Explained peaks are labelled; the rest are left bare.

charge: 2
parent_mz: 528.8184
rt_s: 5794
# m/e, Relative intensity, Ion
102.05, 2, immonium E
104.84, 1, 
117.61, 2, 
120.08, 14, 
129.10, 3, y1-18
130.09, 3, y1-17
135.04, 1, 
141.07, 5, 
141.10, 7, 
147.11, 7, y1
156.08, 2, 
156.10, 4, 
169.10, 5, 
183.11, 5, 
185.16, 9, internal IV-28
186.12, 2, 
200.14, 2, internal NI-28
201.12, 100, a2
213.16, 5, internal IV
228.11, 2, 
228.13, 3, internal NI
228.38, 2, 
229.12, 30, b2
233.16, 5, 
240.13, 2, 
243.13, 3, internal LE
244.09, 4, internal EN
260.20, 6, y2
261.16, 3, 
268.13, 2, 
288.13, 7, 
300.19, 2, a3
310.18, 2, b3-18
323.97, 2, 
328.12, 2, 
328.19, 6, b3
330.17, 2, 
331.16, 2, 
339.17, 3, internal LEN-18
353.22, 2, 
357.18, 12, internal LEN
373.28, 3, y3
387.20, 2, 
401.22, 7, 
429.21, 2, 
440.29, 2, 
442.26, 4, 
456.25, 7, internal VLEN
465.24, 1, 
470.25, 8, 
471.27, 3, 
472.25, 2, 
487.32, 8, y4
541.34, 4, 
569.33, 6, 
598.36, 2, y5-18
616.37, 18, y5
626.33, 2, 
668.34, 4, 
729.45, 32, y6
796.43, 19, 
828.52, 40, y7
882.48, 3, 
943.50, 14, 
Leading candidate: DIVLENIIK (very strong)
PTMs: none | Molecular formula: C48H85N11O15 | Error: -0.4 ppm | Bonds covered: 7 of 8 | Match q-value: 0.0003 | Species: Blautia producta | Neutral mass: 1055.622 Da

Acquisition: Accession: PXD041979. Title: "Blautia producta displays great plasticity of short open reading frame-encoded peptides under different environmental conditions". The sample under study is from Blautia producta ATCC 27340 = DSM 2950. Cells were lysed by freeze-thaw in guanidine buffer. Large proteins were depleted by ACN precipitation with NaCl/TFA (acidic) or TEAB (basic). Samples were trypsin-digested for bottom-up C18 nanoLC-MS/MS (Q Exactive Plus, DDA HCD) or run intact by top-down C4 LC-FAIMS-MS/MS (Orbitrap Fusion Lumos). Experimental condition: strain: DSM 2950; genome: CP039126; material: cells; time: exponential phase; medium: YCFA; extract: low-molecular-weight fraction, basic depletion (ACN/TEAB). Enzyme: trypsin. Peptides were fragmented with HCD.